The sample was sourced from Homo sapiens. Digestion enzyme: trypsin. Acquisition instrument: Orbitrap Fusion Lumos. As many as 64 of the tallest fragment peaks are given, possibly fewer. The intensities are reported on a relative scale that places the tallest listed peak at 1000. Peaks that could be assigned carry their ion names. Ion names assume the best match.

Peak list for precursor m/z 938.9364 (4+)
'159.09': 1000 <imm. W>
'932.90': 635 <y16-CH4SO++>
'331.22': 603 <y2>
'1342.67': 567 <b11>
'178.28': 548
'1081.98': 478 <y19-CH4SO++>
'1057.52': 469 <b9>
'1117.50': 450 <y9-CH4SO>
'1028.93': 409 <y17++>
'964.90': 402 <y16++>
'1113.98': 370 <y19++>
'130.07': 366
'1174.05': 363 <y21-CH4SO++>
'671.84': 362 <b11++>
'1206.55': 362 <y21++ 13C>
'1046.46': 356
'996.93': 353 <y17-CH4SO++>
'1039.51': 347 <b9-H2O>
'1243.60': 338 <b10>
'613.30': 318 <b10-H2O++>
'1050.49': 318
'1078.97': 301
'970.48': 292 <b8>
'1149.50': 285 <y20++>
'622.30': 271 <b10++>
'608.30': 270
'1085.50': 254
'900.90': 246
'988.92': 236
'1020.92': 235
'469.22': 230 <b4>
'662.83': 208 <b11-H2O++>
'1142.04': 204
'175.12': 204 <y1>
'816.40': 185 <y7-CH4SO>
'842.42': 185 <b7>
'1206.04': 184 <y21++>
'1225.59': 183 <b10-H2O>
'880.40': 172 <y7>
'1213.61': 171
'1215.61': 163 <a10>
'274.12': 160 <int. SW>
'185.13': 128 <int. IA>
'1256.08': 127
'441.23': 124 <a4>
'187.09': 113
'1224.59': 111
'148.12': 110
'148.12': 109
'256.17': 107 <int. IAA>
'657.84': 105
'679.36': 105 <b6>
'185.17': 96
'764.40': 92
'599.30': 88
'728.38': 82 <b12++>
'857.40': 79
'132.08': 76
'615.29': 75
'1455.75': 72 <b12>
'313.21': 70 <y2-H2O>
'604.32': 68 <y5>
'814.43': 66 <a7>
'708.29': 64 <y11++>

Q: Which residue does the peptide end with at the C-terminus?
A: R (arginine).

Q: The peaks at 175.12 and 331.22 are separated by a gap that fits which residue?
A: gap=156.10; residue=arginine (R); residue mass=156.10

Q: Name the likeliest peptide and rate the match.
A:
* LSMHPLYQSWVIAAVQGNNEVSM[Oxidation]WDM[Oxidation]ETGDRR, near certain, 98%

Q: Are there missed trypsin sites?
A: 1, namely after R31.

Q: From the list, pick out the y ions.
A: y1, y2, y5, y7, y11, y16, y17, y19, y20 and y21.

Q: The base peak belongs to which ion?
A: The identity of the m/z 159.09 peak is imm. W: the immonium ion of tryptophan.